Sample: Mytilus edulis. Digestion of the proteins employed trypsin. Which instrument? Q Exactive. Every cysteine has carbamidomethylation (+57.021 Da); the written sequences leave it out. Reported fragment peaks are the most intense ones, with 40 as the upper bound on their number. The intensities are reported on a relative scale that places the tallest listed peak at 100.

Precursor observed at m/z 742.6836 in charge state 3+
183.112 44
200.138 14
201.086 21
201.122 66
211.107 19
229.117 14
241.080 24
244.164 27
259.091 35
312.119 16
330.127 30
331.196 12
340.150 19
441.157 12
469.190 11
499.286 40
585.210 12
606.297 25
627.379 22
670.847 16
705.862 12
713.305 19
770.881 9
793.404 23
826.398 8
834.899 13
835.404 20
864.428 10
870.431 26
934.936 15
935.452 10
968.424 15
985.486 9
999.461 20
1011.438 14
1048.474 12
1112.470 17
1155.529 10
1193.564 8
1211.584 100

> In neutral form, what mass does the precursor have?
2225.029 Da, where the mass equals 3 times (m/z − 1.00728).

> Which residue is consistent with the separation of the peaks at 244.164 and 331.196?
The spacing comes out at 87.032. That corresponds to serine (S), residue mass 87.032.

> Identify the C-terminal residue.
Lysine (K).

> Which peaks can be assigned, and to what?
{"y2": 244.164, "y3": 331.196, "y5": 499.286, "y6": 627.379, "y9": 985.486, "y11": 1211.584, "y11++": 606.297, "y13++": 705.862, "y15++": 834.899, "y17++": 934.936, "y18++": 999.461, "b2": 229.117, "y11-H2O": 1193.564, "y15-NH3++": 826.398, "b2-H2O": 211.107, "b3-H2O": 340.150, "b4-H2O": 469.190, "a2": 201.122, "internal-AK": 200.138, "internal-EA": 201.086, "internal-EE-H2O": 241.080, "internal-EE": 259.091, "internal-EEA-H2O": 312.119, "internal-EEA": 330.127, "internal-PEDQD": 585.210, "internal-PEDQDK": 713.305, "y15++ M+1": 835.404}

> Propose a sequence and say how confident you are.
EVEEAEEAKPEDQDKPASPK (secure, 99%)

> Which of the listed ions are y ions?
y2, y3, y5, y6, y9, y11, y13, y15, y17 and y18.

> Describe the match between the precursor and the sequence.
The theoretical m/z is 742.6851, which gives an error of -2.1 ppm.